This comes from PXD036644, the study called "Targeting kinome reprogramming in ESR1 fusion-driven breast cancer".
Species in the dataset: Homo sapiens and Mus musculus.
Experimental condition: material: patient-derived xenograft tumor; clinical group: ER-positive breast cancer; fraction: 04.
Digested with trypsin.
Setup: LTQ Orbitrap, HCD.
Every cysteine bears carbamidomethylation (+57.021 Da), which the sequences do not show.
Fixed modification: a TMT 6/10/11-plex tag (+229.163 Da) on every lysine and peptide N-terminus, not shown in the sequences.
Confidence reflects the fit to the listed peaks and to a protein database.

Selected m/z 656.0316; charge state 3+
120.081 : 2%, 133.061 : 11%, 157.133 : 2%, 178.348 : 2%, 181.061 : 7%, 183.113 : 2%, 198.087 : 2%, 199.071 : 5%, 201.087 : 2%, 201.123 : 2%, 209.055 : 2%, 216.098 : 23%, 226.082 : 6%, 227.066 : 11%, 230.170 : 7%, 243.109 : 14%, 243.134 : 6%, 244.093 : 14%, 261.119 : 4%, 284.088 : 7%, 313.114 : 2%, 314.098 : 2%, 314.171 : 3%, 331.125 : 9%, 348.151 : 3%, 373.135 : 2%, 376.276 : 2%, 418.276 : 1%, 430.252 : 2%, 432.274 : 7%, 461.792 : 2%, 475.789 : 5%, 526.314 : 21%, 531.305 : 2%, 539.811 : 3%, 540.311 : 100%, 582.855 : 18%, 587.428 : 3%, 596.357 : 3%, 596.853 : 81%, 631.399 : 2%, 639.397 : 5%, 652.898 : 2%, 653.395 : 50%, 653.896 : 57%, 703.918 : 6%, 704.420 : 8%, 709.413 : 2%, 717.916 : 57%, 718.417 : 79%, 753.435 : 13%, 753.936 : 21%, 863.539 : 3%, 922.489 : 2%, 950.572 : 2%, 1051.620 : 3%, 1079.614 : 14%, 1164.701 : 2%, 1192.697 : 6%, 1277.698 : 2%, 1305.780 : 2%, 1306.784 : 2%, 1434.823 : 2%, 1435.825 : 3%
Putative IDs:
* KFESEILEAISQN [almost certain, 99%]
Formula: C82[13C]8H146N18[15N]2O28
Matched intensity: 83%
Backbone bonds with an ion: 11 of 12
Species: Homo sapiens
Cleavage: one end was not made by the enzyme
Residues the ladder does not order: F2-E3
Annotation:
* 133.061 = y1 +N
* 261.119 = y2 +Q
* 348.151 = y3 +S
* 587.428 = b1 +K
* 863.539 = b3 +FE
* 432.274 = b3^2
* 950.572 = b4 +S
* 475.789 = b4^2
* 1079.614 = b5 +E
* 540.311 = b5^2
* 1192.697 = b6 +I
* 596.853 = b6^2
* 1305.780 = b7 +L
* 653.395 = b7^2
* 1434.823 = b8 +E
* 717.916 = b8^2
* 753.435 = b9^2 +A
* 243.109 = y2-H2O
* 244.093 = y2-NH3
* 331.125 = y3-NH3
* 531.305 = b5-H2O^2
* 1051.620 = a5
* 1164.701 = a6
* 183.113 = int. IS-H2O
* 198.087 = int. SQ-H2O
* 201.087 = int. EA
* 201.123 = int. IS
* 216.098 = int. SQ
* 243.134 = int. EI
* 314.171 = int. LEA
* 120.081 = immonium F
* 230.170 = intact tag
* 653.896 = b7^2+i
* 718.417 = b8^2+i
* 753.936 = b9^2+i
* 1306.784 = b7+i
* 1435.825 = b8+i